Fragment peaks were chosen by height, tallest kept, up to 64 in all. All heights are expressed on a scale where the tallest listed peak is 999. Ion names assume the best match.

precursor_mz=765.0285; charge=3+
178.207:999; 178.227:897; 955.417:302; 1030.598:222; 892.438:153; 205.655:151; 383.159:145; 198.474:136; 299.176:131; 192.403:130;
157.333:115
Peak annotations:
- y8, 955.417
- b3, 299.176
Likeliest peptide: NALIHK(gg)SSVNC(cam)PFSSQDM(ox)K
Certainty: low

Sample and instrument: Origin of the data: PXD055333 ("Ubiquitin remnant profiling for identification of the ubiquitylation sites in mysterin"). The origin of the sample is Homo sapiens. Sample conditions: strain: HEK293T; material: cells; genotype: mysterin RING finger and ATPase mutant (H4014N/K2426A/K2775A) overexpression; extract: K-ε-GG ubiquitin remnant peptide enrichment. Proteolysis: trypsin. Measured on Orbitrap Fusion Lumos (HCD).